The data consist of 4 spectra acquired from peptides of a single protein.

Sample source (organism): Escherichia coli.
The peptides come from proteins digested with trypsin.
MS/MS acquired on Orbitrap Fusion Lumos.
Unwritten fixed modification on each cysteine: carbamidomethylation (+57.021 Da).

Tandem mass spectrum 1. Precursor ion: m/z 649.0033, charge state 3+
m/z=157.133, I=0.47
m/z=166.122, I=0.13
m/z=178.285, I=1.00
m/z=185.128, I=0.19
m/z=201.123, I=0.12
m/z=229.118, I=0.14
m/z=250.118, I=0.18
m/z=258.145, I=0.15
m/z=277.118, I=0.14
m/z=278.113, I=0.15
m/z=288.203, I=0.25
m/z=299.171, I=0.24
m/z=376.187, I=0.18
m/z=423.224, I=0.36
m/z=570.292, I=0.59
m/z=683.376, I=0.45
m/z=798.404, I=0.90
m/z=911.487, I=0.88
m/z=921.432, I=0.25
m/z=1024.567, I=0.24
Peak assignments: 423.224 is y3, 570.292 is y4, 683.376 is y5, 798.404 is y6, 911.487 is y7, 1024.567 is y8, 185.128 is b2, 299.171 is b3, 921.432 is b8, 258.145 is y2-H2O, 157.133 is a2, 201.123 is internal LD-CO, 229.118 is internal LD, 250.118 is internal NY-CO, 277.118 is internal FE, 278.113 is internal NY, 376.187 is internal DLF
ID: ALNYTTEQILDLFFEK
Confidence: 0.99

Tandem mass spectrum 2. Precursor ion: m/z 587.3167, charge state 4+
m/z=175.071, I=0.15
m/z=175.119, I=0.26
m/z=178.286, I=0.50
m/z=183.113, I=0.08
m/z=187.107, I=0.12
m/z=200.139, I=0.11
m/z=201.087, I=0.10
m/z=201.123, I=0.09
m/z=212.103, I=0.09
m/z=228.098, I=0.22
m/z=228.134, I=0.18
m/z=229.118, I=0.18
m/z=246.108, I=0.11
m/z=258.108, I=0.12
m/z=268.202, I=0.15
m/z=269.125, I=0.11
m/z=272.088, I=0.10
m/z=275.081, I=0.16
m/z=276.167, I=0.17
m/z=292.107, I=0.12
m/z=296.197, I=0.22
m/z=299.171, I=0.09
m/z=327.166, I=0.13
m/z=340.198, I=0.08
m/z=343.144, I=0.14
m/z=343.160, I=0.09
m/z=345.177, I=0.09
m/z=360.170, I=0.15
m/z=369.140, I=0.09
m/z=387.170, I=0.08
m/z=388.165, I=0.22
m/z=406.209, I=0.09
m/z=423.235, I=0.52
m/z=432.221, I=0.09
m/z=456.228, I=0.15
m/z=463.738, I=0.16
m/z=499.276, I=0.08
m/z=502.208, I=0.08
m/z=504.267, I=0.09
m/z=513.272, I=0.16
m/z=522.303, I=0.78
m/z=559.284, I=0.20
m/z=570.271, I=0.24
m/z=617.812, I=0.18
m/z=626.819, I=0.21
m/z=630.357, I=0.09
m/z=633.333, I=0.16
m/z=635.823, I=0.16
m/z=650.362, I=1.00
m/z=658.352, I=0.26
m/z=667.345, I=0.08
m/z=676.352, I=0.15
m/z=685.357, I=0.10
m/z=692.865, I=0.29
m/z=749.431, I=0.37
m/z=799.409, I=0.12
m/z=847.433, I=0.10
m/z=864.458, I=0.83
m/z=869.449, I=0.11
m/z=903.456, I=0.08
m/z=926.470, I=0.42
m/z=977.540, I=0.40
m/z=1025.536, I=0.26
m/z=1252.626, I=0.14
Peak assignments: 175.119 is y1, 276.167 is y2, 423.235 is y3, 522.303 is y4, 650.362 is y5, 749.431 is y6, 864.458 is y7, 977.540 is y8, 559.284 is b5, 658.352 is b6, 869.449 is b8, 926.470 is b9, 463.738 is b9^2, 1025.536 is b10, 513.272 is b10^2, 635.823 is b13^2, 685.357 is b14^2, 799.409 is b16^2, 406.209 is y3-NH3, 633.333 is y5-NH3, 847.433 is y7-NH3, 272.088 is b3-H2O, 504.267 is b10-H2O^2, 1252.626 is b13-H2O, 626.819 is b13-H2O^2, 676.352 is b14-H2O^2, 175.071 is a2, 630.357 is a6, 183.113 is internal SL-H2O, 187.107 is internal VS, 200.139 is internal VQ-CO, 201.123 is internal SL, 212.103 is internal PN, 228.098 is internal SGT-H2O, 228.134 is internal VQ, 229.118 is internal ID, 246.108 is internal SGT, 269.125 is internal PNG, 343.160 is internal DVQ, 345.177 is internal VSGT
ID: DSSLRVPNGVSGTVIDVQVFTR
Confidence: 0.99

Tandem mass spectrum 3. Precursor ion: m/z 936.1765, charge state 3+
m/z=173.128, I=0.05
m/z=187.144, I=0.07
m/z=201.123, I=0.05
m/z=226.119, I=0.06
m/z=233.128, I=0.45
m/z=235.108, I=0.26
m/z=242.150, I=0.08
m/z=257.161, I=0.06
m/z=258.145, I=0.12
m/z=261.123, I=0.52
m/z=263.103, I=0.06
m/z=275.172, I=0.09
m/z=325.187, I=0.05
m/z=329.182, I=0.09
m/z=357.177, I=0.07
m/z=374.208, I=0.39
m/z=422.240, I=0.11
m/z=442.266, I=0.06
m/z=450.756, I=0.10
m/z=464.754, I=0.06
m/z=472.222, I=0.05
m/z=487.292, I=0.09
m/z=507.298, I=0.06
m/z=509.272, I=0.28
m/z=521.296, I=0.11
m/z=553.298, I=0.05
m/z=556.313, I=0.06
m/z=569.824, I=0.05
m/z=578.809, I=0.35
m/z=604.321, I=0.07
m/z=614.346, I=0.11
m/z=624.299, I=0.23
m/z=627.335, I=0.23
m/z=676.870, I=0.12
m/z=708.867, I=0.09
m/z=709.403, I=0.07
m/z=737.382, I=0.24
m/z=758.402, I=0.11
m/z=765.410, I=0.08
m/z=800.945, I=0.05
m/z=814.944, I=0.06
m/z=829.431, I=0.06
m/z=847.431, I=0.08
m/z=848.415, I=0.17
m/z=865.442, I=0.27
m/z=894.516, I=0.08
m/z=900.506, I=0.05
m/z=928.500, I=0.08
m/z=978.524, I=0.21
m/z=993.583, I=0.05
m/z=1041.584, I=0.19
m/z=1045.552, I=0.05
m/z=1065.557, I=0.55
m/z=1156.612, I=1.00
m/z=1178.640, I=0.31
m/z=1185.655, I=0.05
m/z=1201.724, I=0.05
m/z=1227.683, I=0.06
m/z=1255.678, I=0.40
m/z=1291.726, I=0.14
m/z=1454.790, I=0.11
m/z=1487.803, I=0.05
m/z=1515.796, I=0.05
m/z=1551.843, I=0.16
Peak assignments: 275.172 is y2, 422.240 is y3, 509.272 is y4, 624.299 is y5, 737.382 is y6, 865.442 is y7, 978.524 is y8, 1065.557 is y9, 1178.640 is y10, 1291.726 is y11, 1454.790 is y12, 1551.843 is y13, 263.103 is b2, 604.321 is b5, 829.431 is b7, 928.500 is b8, 464.754 is b8^2, 1041.584 is b9, 521.296 is b9^2, 1156.612 is b10, 578.809 is b10^2, 1255.678 is b11, 676.870 is b12^2, 1515.796 is b13, 758.402 is b13^2, 814.944 is b14^2, 257.161 is y2-H2O, 258.145 is y2-NH3, 847.431 is y7-H2O, 848.415 is y7-NH3, 235.108 is a2, 900.506 is a8, 1227.683 is a11, 1487.803 is a13, 173.128 is internal LS-CO, 201.123 is internal LS, 226.119 is internal PQ, 233.128 is internal PY-CO, 242.150 is internal IQ, 261.123 is internal PY, 325.187 is internal PQV, 329.182 is internal SIQ, 357.177 is internal QLD, 374.208 is internal PYL, 442.266 is internal LSIQ, 487.292 is internal PYLL, 553.298 is internal PQVLD
ID: DFGKRPQVLDVPYLLSIQLDSFQK
Confidence: 0.99

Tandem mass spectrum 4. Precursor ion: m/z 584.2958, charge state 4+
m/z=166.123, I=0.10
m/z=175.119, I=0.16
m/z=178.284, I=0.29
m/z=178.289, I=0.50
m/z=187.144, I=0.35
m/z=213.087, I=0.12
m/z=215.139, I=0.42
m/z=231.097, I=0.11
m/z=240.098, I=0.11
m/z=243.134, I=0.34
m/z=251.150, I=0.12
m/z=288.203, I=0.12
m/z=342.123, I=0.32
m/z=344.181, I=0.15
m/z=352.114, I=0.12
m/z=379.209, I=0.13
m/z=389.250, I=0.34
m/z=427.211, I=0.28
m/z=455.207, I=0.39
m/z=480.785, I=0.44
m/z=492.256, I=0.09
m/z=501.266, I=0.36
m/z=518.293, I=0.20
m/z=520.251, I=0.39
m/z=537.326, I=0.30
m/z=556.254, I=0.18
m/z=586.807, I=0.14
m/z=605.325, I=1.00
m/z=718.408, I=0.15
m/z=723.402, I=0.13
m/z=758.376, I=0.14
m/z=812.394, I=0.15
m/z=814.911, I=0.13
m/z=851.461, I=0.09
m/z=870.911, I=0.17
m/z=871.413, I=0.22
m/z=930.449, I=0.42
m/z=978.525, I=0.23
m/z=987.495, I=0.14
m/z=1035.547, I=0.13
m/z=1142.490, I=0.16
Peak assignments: 175.119 is y1, 288.203 is y2, 389.250 is y3, 518.293 is y4, 605.325 is y5, 718.408 is y6, 978.525 is y8, 1035.547 is y9, 586.807 is y10^2, 758.376 is y13^2, 243.134 is b2, 344.181 is b3, 501.266 is y4-NH3, 930.449 is y16-H2O^2, 215.139 is a2, 213.087 is internal ET-H2O, 231.097 is internal ET, 455.207 is internal HGPY
ID: IETLFTNDLDHGPYISETLR
Confidence: 0.99

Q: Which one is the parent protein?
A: DNA-directed RNA polymerase subunit beta (rpoB, P0A8V4).

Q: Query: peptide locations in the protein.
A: DFGKRPQVLDVPYLLSIQLDSFQK (14-37), ALNYTTEQILDLFFEK (212-227), IETLFTNDLDHGPYISETLR (333-352), DSSLRVPNGVSGTVIDVQVFTR (915-936).

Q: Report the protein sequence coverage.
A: Covered residues: 82/1342 (6%).